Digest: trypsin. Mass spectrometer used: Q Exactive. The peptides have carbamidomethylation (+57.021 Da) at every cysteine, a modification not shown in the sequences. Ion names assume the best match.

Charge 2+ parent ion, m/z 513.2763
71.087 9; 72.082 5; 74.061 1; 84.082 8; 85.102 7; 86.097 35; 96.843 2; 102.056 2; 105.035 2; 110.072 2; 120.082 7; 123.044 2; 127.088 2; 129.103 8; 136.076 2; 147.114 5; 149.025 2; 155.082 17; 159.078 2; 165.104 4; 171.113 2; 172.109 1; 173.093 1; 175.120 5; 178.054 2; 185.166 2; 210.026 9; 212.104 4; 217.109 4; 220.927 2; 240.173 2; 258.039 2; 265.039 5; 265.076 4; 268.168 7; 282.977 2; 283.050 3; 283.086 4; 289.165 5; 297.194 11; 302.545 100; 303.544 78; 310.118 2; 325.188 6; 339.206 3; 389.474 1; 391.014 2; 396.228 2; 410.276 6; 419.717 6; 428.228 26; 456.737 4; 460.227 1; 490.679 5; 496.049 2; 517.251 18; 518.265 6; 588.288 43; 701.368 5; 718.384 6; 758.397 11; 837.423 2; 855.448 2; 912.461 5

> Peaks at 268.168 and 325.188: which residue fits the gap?
gap=57.020; residue=glycine (G); residue mass=57.021

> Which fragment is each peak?
175.12 y1 +R | 289.17 y2 +N | 460.23 y4 +GN | 517.25 y5 +G | 588.29 y6 +A | 701.37 y7 +I | 758.40 y8 +G | 855.45 y9 +P | 428.23 y9++ | 912.46 y10 +G | 456.74 y10++ | 171.11 b2 +IG | 268.17 b3 +P | 325.19 b4 +G | 419.72 y9-NH3++ | 240.17 a3 | 297.19 a4 | 212.10 int GPG | 339.21 int PGIA | 396.23 int PGIAG | 86.10 immonium L/I

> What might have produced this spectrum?
IGPGIAGGNNR
Reliability: 99%

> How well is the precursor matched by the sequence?
The computed m/z is 513.2780; the error is therefore -3.3 ppm.